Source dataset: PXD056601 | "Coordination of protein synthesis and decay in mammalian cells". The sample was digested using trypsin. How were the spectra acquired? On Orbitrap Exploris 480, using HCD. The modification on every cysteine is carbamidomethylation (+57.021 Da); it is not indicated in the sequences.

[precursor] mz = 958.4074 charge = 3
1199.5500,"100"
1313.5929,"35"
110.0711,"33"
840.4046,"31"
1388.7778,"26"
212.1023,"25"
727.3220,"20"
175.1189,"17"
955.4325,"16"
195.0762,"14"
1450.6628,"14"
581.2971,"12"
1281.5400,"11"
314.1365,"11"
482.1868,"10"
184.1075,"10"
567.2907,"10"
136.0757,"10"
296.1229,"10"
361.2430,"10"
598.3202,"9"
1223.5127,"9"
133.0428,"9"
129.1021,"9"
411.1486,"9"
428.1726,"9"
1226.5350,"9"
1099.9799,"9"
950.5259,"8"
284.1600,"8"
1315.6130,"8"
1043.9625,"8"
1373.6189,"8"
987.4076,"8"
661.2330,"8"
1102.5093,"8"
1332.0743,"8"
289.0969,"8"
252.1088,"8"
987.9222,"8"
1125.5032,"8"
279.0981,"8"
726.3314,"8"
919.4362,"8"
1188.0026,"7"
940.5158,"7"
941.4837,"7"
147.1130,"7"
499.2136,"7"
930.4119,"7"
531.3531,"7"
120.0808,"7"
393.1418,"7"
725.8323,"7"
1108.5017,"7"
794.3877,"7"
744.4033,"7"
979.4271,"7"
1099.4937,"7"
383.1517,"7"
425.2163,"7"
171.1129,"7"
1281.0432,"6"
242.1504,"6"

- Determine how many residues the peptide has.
  A total of 24 residues.

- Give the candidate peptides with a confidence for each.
  1. NPTDACQLNYDMHNPFDICAASYR	confident

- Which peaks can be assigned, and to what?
  y1 175.1189, y3 425.2163, y5 567.2907, y6 727.3220, y7 840.4046, y8 955.4325, y9 1102.5093, y10 1199.5500, y11 1313.5929, y12 1450.6628, y12++ 725.8323, y15++ 930.4119, y16++ 987.4076, y17++ 1043.9625, y19++ 1188.0026, y20++ 1223.5127, y21++ 1281.0432, b2 212.1023, b4 428.1726, b5 499.2136, y18-NH3++ 1099.4937, b2-NH3 195.0762, b3-NH3 296.1229, b4-NH3 411.1486, b5-NH3 482.1868, a2 184.1075, int. QL 242.1504, int. HN 252.1088, int. YD 279.0981, int. CQ 289.0969, int. PTD 314.1365, int. MHN 383.1517, int. NYD 393.1418, imm H 110.0711, imm F 120.0808, imm C(cam) 133.0428, imm Y 136.0757, y12++ M+1 726.3314, y21++ M+1 1281.5400

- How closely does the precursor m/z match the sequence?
  Compared with the calculated m/z (958.4074), the error amounts to 0.0 ppm.

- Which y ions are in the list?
  y1, y3, y5, y6, y7, y8, y9, y10, y11, y12, y15, y16, y17, y19, y20 and y21.

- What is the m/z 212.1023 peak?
  At m/z 212.1023: b2, corresponding to the first 2 residues (NP), charge 1+.

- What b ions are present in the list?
  b2, b4 and b5.